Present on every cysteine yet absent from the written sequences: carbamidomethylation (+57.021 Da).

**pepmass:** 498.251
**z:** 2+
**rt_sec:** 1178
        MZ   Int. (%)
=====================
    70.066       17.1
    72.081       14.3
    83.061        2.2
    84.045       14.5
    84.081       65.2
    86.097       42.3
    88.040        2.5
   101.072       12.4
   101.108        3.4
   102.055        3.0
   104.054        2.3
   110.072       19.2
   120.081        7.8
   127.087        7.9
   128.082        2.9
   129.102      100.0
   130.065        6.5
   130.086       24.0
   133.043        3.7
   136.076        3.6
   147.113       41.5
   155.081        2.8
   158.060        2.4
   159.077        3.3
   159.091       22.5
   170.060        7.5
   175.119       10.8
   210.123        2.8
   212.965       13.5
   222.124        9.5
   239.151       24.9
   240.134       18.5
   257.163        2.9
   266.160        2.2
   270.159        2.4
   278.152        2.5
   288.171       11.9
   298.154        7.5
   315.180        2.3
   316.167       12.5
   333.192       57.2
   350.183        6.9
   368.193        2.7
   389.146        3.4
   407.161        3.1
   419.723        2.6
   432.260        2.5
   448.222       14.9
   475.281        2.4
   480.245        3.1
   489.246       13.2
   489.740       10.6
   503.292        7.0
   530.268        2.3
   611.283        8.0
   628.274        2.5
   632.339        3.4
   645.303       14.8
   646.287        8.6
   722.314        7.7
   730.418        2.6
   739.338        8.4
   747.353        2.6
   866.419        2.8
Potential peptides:
#1 QKQYDWK, 98%
Elemental formula: C46H66N12O13 | Theoretical neutral mass: 994.4872 Da | Backbone bonds with an ion: 5 of 6 | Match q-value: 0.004 | Precursor neutral mass: 994.487 Da
Assigned peaks: {"y1": 147.11, "y2": 333.19, "y3": 448.22, "y4": 611.28, "y5": 739.34, "b2": 257.16, "y1-H2O": 129.10, "y1-NH3": 130.09, "y2-H2O": 315.18, "y2-NH3": 316.17, "y5-NH3": 722.31, "b2-H2O": 239.15, "b2-NH3": 240.13, "b3-NH3": 368.19, "b4-H2O": 530.27, "b5-H2O": 645.30, "b5-NH3": 646.29, "a1": 101.07, "precursor-H2O++": 489.25, "precursor-NH3++": 489.74, "imm. Q-NH3": 84.05, "imm. K-NH3": 84.08, "imm. D": 88.04, "imm. K": 101.11, "imm. Y": 136.08, "imm. W": 159.09}

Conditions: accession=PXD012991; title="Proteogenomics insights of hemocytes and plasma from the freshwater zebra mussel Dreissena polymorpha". Species sampled: Dreissena polymorpha. Proteogenomic study of zebra mussel hemolymph combining RNA-seq-derived protein databases with shotgun proteomics to discover immune proteins in hemocytes and plasma. Four hemolymph-derived protein samples were analysed. Protein digestion was performed with trypsin. Acquisition was done on Q Exactive.